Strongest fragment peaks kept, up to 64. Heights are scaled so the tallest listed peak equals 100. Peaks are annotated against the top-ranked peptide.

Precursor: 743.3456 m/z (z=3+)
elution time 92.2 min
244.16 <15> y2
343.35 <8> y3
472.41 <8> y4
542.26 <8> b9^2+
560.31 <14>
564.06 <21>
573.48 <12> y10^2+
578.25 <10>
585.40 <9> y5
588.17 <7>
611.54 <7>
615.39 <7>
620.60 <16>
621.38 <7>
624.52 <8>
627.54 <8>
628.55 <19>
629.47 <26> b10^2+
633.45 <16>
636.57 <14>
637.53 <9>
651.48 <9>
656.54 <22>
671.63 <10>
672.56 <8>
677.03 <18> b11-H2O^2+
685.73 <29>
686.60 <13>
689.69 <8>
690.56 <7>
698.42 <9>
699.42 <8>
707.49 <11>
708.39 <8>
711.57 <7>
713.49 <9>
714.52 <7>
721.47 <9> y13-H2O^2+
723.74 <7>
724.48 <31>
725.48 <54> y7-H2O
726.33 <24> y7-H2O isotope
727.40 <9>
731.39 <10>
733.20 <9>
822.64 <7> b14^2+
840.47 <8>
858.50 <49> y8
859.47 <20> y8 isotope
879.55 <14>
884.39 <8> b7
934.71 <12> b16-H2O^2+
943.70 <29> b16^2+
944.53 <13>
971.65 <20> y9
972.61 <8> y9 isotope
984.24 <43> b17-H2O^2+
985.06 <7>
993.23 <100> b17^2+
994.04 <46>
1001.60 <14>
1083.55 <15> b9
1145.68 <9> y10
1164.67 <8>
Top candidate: KC(cam)SYTEDAQC(pam)IDGTIEVPK, fairly confident, 90%
Calculated monoisotopic mass: 2227.0137 Da; Precursor mass error: +0.6 ppm; Matched intensity: 50%; Backbone bonds with an ion: 8 of 18; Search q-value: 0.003; From protein: Beta-2-glycoprotein 1 (APOH, P02749); Location: 306-324; Measured neutral mass: 2227.015 Da; Residues the ladder does not order: K1-D7, A8-Q9, D12-T14, P18-K19

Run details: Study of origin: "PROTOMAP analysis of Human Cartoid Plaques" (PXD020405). In terms of species, the sample is from Homo sapiens. Sample details: material: carotid atherosclerotic plaque tissue; clinical group: carotid atherosclerosis; method: SDS-PAGE in-gel tryptic digest, label-free LC-MS/MS; fraction: gel band 7. Digestion protease: trypsin. Fragmentation type: CID. Low-resolution MS/MS; allow 0.5 m/z on fragment masses.